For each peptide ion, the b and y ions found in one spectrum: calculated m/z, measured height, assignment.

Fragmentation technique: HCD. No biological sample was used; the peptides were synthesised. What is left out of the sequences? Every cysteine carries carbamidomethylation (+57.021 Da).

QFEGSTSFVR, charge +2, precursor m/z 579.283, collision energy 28
m/z 175.119 intensité 17.0 y(1)
m/z 274.187 intensité 10.0 y(2)
m/z 276.134 intensité 16.0 b(2)
m/z 405.177 intensité 8.0 b(3)
m/z 421.256 intensité 17.0 y(3)
m/z 441.719 intensité 2.0 y(8)^2
m/z 508.288 intensité 32.0 y(4)
m/z 515.254 intensité 1.0 y(9)^2
m/z 609.336 intensité 43.0 y(5)
m/z 696.367 intensité 28.0 y(6)
m/z 753.389 intensité 100.0 y(7)
m/z 882.432 intensité 80.0 y(8)
m/z 1029.500 intensité 10.0 y(9)

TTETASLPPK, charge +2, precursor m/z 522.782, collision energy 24
m/z 147.113 intensité 4.0 y(1)
m/z 203.103 intensité 60.0 b(2)
m/z 244.166 intensité 7.0 y(2)
m/z 332.145 intensité 6.0 b(3)
m/z 341.218 intensité 69.0 y(3)
m/z 421.735 intensité 4.0 y(8)^2
m/z 433.193 intensité 4.0 b(4)
m/z 454.302 intensité 4.0 y(4)
m/z 472.258 intensité 10.0 y(9)^2
m/z 504.230 intensité 3.0 b(5)
m/z 541.334 intensité 15.0 y(5)
m/z 591.262 intensité 3.0 b(6)
m/z 612.372 intensité 18.0 y(6)
m/z 704.346 intensité 4.0 b(7)
m/z 713.419 intensité 44.0 y(7)
m/z 842.462 intensité 100.0 y(8)
m/z 943.509 intensité 7.0 y(9)

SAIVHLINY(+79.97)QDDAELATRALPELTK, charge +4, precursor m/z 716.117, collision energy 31
m/z 147.113 intensité 13.0 y(1)
m/z 159.076 intensité 25.0 b(2)
m/z 248.160 intensité 14.0 y(2)
m/z 272.160 intensité 10.0 b(3)
m/z 361.245 intensité 10.0 y(3)
m/z 508.288 intensité 16.0 b(5)
m/z 514.809 intensité 5.0 y(9)^2
m/z 546.268 intensité 20.0 b(9)^2
m/z 550.327 intensité 9.0 y(10)^2
m/z 587.340 intensité 29.0 y(5)
m/z 606.869 intensité 23.0 y(11)^2
m/z 621.372 intensité 30.0 b(6)
m/z 671.390 intensité 23.0 y(12)^2
m/z 706.909 intensité 40.0 y(13)^2
m/z 734.456 intensité 32.0 b(7)
m/z 764.422 intensité 49.0 y(14)^2
m/z 821.936 intensité 100.0 y(15)^2
m/z 831.079 intensité 20.0 y(21)^3
m/z 848.499 intensité 25.0 b(8)
m/z 864.102 intensité 14.0 y(22)^3
m/z 885.965 intensité 29.0 y(16)^2
m/z 901.797 intensité 24.0 y(23)^3
m/z 1007.480 intensité 12.0 y(17)^2
m/z 1064.502 intensité 9.0 y(18)^2
m/z 1091.529 intensité 15.0 b(9)
m/z 1121.044 intensité 9.0 y(19)^2
m/z 1177.586 intensité 8.0 y(20)^2

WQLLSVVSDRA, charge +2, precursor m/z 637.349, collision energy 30
m/z 246.156 intensité 9.0 y(2)
m/z 315.145 intensité 67.0 b(2)
m/z 361.183 intensité 2.0 y(3)
m/z 428.229 intensité 28.0 b(3)
m/z 448.215 intensité 13.0 y(4)
m/z 541.313 intensité 3.0 b(4)
m/z 547.283 intensité 22.0 y(5)
m/z 628.345 intensité 3.0 b(5)
m/z 646.352 intensité 16.0 y(6)
m/z 733.384 intensité 59.0 y(7)
m/z 846.468 intensité 54.0 y(8)
m/z 959.552 intensité 100.0 y(9)
m/z 1087.611 intensité 10.0 y(10)

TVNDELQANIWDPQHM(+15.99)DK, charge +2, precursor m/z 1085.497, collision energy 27
m/z 147.113 intensité 2.1 y(1)
m/z 201.123 intensité 3.2 b(2)
m/z 409.175 intensité 3.2 y(3)
m/z 546.234 intensité 10.8 y(4)
m/z 559.236 intensité 14.0 b(5)
m/z 672.320 intensité 12.9 b(6)
m/z 771.345 intensité 100.0 y(6)
m/z 800.378 intensité 9.7 b(7)
m/z 806.383 intensité 4.3 y(13)^2
m/z 870.904 intensité 12.9 y(14)^2
m/z 871.416 intensité 17.2 b(8)
m/z 886.372 intensité 32.3 y(7)
m/z 928.418 intensité 3.2 y(15)^2
m/z 985.458 intensité 46.2 b(9)
m/z 1072.452 intensité 43.0 y(8)
m/z 1098.543 intensité 28.0 b(10)
m/z 1185.536 intensité 12.9 y(9)
m/z 1284.622 intensité 4.3 b(11)
m/z 1299.579 intensité 20.4 y(10)
m/z 1370.616 intensité 28.0 y(11)
m/z 1399.649 intensité 14.0 b(12)
m/z 1498.674 intensité 11.8 y(12)
m/z 1611.758 intensité 4.3 y(13)

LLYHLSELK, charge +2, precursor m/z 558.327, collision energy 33
m/z 147.113 intensité 54.0 y(1)
m/z 227.175 intensité 55.0 b(2)
m/z 260.197 intensité 67.0 y(2)
m/z 363.711 intensité 71.0 y(6)^2
m/z 364.211 intensité 17.0 b(6)^2
m/z 389.239 intensité 5.0 y(3)
m/z 390.239 intensité 3.0 b(3)
m/z 445.243 intensité 77.0 y(7)^2
m/z 476.271 intensité 56.0 y(4)
m/z 501.785 intensité 34.0 y(8)^2
m/z 527.298 intensité 27.0 b(4)
m/z 589.356 intensité 85.0 y(5)
m/z 640.382 intensité 19.0 b(5)
m/z 726.414 intensité 82.0 y(6)
m/z 727.414 intensité 29.0 b(6)
m/z 856.456 intensité 28.0 b(7)
m/z 889.478 intensité 100.0 y(7)
m/z 969.540 intensité 6.0 b(8)
m/z 1002.562 intensité 17.0 y(8)

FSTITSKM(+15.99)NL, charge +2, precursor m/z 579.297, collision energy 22
m/z 132.102 intensité 3.0 y(1)
m/z 235.108 intensité 24.0 b(2)
m/z 246.145 intensité 9.0 y(2)
m/z 336.155 intensité 13.0 b(3)
m/z 393.180 intensité 6.0 y(3)
m/z 449.239 intensité 17.0 b(4)
m/z 456.728 intensité 2.0 b(8)^2
m/z 462.247 intensité 17.0 y(8)^2
m/z 505.763 intensité 5.0 y(9)^2
m/z 513.750 intensité 24.0 b(9)^2
m/z 521.275 intensité 7.0 y(4)
m/z 550.287 intensité 8.0 b(5)
m/z 608.307 intensité 29.0 y(5)
m/z 709.355 intensité 100.0 y(6)
m/z 765.414 intensité 5.0 b(7)
m/z 822.439 intensité 29.0 y(7)
m/z 912.450 intensité 12.0 b(8)
m/z 923.487 intensité 33.0 y(8)
m/z 1010.519 intensité 10.0 y(9)
m/z 1026.492 intensité 8.0 b(9)

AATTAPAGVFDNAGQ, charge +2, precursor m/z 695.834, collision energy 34
m/z 143.081 intensité 21.0 b(2)
m/z 147.076 intensité 100.0 y(1)
m/z 204.098 intensité 60.0 y(2)
m/z 244.129 intensité 27.0 b(3)
m/z 275.135 intensité 14.0 y(3)
m/z 345.177 intensité 15.0 b(4)
m/z 389.178 intensité 6.0 y(4)
m/z 416.214 intensité 16.0 b(5)
m/z 504.205 intensité 3.0 y(5)
m/z 641.325 intensité 6.0 b(8)
m/z 651.273 intensité 12.0 y(6)
m/z 740.394 intensité 5.0 b(9)
m/z 887.462 intensité 5.0 b(10)
m/z 975.453 intensité 27.0 y(10)

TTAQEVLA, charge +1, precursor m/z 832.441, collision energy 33
m/z 203.103 intensité 36.0 b(2)
m/z 203.139 intensité 14.0 y(2)
m/z 274.140 intensité 13.0 b(3)
m/z 402.198 intensité 54.0 b(4)
m/z 531.241 intensité 100.0 b(5)
m/z 630.309 intensité 38.0 b(6)
m/z 743.393 intensité 13.0 b(7)

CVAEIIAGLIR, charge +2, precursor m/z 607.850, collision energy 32
m/z 175.119 intensité 6.0 y(1)
m/z 260.106 intensité 42.0 b(2)
m/z 288.203 intensité 2.0 y(2)
m/z 331.143 intensité 24.0 b(3)
m/z 458.309 intensité 14.0 y(4)
m/z 460.186 intensité 16.0 b(4)
m/z 529.346 intensité 24.0 y(5)
m/z 573.270 intensité 4.0 b(5)
m/z 642.430 intensité 42.0 y(6)
m/z 755.514 intensité 33.0 y(7)
m/z 884.556 intensité 30.0 y(8)
m/z 955.594 intensité 100.0 y(9)
m/z 1054.662 intensité 3.0 y(10)

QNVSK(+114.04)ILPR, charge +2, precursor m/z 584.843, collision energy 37
m/z 175.119 intensité 21.0 y(1)
m/z 243.109 intensité 21.0 b(2)
m/z 272.172 intensité 77.0 y(2)
m/z 342.177 intensité 6.0 b(3)
m/z 370.742 intensité 3.0 y(5)^2
m/z 385.256 intensité 47.0 y(3)
m/z 414.259 intensité 4.0 y(6)^2
m/z 463.793 intensité 1.0 y(7)^2
m/z 498.340 intensité 60.0 y(4)
m/z 671.347 intensité 1.0 b(5)
m/z 740.478 intensité 27.0 y(5)
m/z 827.510 intensité 100.0 y(6)
m/z 926.578 intensité 46.0 y(7)
m/z 1040.621 intensité 14.0 y(8)

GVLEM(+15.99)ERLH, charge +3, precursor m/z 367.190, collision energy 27
m/z 156.077 intensité 82.0 y(1)
m/z 157.097 intensité 40.0 b(2)
m/z 269.161 intensité 15.0 y(2)
m/z 351.174 intensité 34.0 y(5)^2
m/z 415.695 intensité 56.0 y(6)^2
m/z 416.205 intensité 25.0 b(7)^2
m/z 425.262 intensité 20.0 y(3)
m/z 472.237 intensité 100.0 y(7)^2
m/z 554.305 intensité 37.0 y(4)
m/z 675.302 intensité 25.0 b(6)
m/z 701.340 intensité 75.0 y(5)
m/z 830.383 intensité 46.0 y(6)